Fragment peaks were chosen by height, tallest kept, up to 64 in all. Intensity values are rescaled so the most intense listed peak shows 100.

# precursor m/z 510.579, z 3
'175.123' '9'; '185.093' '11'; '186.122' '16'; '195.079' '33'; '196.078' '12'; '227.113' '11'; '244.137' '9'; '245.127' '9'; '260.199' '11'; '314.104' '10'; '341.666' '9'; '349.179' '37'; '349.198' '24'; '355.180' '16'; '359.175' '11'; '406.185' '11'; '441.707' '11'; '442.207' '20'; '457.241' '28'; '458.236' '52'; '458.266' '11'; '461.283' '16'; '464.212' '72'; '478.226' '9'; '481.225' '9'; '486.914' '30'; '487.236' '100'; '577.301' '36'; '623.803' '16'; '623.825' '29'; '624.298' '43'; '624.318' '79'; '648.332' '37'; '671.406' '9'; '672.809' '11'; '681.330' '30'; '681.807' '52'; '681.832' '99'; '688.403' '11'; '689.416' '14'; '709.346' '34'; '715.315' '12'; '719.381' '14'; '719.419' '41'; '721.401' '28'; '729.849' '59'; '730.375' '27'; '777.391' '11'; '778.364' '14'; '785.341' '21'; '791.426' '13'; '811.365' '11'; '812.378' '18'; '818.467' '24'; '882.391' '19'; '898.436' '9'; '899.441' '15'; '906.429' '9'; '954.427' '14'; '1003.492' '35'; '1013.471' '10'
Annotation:
y1 +R	175.123
y3 +SS	349.179
y4 +D	464.212
y5 +L	577.301
y6 +A	648.332
y7 +E	777.391
y8 +E	906.429
y9 +P	1003.492
y11++ +SR	623.803
y12++ +D	681.330
y13++ +P	729.849
b6	624.318
b8 +EE	882.391
b8++	441.707
y2-H2O	244.137
y2-NH3	245.127
y12-NH3++	672.809
Interpretation: APDSRPEEALDSSR
P(correct): 99%
Other contenders: none
Modified residues: none
Calculated monoisotopic mass: 1528.7118 Da
Bonds covered: 11 of 13
Source protein: Transmembrane protein 119 (TMEM119, Q4V9L6)
Position in protein: 157-170
Measured neutral mass: 1528.715 Da

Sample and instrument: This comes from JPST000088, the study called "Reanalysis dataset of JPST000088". Organism of origin: Homo sapiens. Enzyme used for proteolysis: trypsin. The instrument used was TripleTOF 5600.